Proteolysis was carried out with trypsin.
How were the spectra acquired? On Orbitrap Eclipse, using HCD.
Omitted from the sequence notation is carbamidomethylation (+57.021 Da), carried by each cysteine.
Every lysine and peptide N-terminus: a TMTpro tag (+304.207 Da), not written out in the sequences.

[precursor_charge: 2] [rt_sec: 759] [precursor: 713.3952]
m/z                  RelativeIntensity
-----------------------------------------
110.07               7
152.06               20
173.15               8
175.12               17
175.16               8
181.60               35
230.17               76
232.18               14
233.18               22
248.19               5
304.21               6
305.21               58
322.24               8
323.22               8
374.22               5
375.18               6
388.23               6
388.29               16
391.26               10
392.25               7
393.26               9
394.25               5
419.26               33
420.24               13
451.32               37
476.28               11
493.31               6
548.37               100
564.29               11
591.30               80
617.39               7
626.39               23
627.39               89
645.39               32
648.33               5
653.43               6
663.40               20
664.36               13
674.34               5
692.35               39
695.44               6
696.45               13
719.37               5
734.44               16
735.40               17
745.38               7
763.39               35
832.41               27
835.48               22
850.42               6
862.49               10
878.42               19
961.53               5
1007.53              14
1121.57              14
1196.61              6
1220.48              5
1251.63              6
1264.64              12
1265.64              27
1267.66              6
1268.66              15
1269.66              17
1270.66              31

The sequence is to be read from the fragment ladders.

Precursor m/z 713.3952 at 2+ works out to 1424.776 Da neutral mass.

y ladder as read from the C-terminus, with water plus a proton (19.018) as the base:
y1 451.32: +432.30 = K(+304.21)
y2 548.37: +97.05 = P
y3 663.40: +115.03 = perhaps D
y4 734.44: +71.04 = A
y5 835.48: +101.04 = T
y7 1007.53: +172.05 = a gap that could be D + G
From the last y ion to the intact peptide (MH+): 418.25 = N with the terminal +304.21

b fragments, read from the N-terminus, starting with one proton (1.007):
b1 419.26: +418.25 = N with the terminal +304.21
b2 476.28: +57.02 = G
b3 591.30: +115.02 = D
b4 692.35: +101.05 = T
b5 763.39: +71.04 = A
b6 878.42: +115.03 = perhaps D
What is left from the last b ion to MH+ less water: 529.35 = a gap that could be K(+304.21) + P

So far the sequence reads NGDTA(115.03 Da)PK, with masses in place of the unread parts.

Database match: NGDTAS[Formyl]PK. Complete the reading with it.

- S[Formyl]: calculated 115.027, observed 115.03
Whole peptide: calculated 1424.776 Da, measured 1424.776.

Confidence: fairly high
Assignments:
  451.32 y1
  548.37 y2
  663.40 y3
  734.44 y4
  835.48 y5
  1007.53 y7
  419.26 b1
  476.28 b2
  591.30 b3
  692.35 b4
  763.39 b5
  878.42 b6
  645.39 y3-H2O
  674.34 b4-H2O
  745.38 b5-H2O
  391.26 a1
  664.36 a4
  735.40 a5
  850.42 a6
  305.21 whole tag